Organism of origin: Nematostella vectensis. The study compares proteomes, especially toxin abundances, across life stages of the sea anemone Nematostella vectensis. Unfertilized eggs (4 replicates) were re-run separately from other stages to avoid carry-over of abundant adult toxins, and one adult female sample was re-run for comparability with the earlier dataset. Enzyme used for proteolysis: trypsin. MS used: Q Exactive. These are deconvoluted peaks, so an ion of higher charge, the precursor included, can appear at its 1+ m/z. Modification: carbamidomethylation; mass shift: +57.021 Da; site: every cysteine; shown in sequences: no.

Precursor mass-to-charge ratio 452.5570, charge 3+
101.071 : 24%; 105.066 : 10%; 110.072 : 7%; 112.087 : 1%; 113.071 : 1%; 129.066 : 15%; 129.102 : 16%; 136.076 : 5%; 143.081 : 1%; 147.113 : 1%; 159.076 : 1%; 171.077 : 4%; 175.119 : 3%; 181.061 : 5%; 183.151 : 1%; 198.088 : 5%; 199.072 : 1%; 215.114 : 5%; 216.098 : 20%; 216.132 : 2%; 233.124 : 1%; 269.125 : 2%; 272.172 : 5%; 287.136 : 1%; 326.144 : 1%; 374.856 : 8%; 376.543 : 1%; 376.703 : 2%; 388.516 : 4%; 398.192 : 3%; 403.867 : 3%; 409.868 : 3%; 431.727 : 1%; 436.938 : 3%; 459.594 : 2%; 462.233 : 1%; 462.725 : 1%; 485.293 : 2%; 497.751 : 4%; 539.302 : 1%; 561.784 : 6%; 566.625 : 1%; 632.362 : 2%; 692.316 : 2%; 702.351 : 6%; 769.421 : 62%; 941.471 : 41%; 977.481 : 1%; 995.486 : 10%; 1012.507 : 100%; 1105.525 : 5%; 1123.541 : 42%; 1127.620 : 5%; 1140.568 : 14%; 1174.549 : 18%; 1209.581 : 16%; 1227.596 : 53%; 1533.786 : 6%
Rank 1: GASQAGDHFGRPR
Match confidence: confident, 99%
Next best: -
Calculated mass: 1354.6490 Da
Precursor error: +0.1 ppm
Protein: Transgelin (NEMVEDRAFT_v1g161196, A7RPC0)
Residues: 174-186
Organism: Nematostella vectensis
Measured neutral mass: 1354.649 Da
What each peak is: 101.071 -> a2; 110.072 -> imm. H; 112.087 -> imm. R-NH3; 129.066 -> b2; 159.076 -> int(AS); 175.119 -> y1; 198.088 -> b3-H2O; 216.098 -> b3; 269.125 -> int(ASQ-H2O); 272.172 -> y2; 287.136 -> int(ASQ); 326.144 -> b4-H2O; 376.703 -> y6-NH3 2+; 409.868 -> y11 3+; 462.233 -> y8-H2O 2+; 462.725 -> y8-NH3 2+; 485.293 -> y4; 497.751 -> y9-H2O 2+; 561.784 -> y10-H2O 2+; 632.362 -> y5; 769.421 -> y6; 941.471 -> y8; 995.486 -> y9-NH3; 1012.507 -> y9; 1123.541 -> y10-NH3; 1140.568 -> y10; 1209.581 -> y11-H2O; 1227.596 -> y11